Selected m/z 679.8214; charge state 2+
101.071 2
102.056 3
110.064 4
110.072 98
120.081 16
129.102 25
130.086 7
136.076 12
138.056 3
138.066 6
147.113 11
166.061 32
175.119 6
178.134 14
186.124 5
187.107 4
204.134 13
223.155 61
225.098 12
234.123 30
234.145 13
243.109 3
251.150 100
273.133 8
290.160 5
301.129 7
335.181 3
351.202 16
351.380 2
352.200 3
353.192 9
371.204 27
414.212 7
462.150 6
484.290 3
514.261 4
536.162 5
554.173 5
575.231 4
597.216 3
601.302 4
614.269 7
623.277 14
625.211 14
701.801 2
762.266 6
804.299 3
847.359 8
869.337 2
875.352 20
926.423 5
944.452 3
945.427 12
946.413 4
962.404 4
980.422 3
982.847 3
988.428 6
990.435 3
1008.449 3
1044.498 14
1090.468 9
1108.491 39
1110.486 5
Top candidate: HLTSM(+15.99)ATSYFGK
Match confidence: 0.99
Modified residues: oxidation on M5 | Molecular formula: C60H91N15O19S | Bond coverage: 7 of 11 | Order taken from the database: H1-L2, S4-T7
Fragment matches: [(251.150, "b2"), (110.072, "imm(H)"), (223.155, "a2"), (1108.491, "y10"), (129.102, "y1-H2O"), (351.202, "y3"), (120.081, "imm(F)"), (1044.498, "y10-CH4SO"), (204.134, "y2"), (136.076, "imm(Y)"), (147.113, "y1"), (1090.468, "y10-H2O"), (130.086, "y1-NH3"), (186.124, "y2-H2O"), (601.302, "y5"), (514.261, "y4"), (187.107, "y2-NH3"), (990.435, "b9-H2O"), (352.200, "b3"), (944.452, "b9-CH4SO"), (1008.449, "b9")]

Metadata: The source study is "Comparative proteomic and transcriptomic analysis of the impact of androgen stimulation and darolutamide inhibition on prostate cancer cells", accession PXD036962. This sample is of Homo sapiens origin. Conditions of this sample: strain: VCaP; material: prostate cancer cell line. Proteins were subjected to digestion with trypsin. The peptide ions were fragmented by HCD; the mass spectrometer was Q Exactive Plus.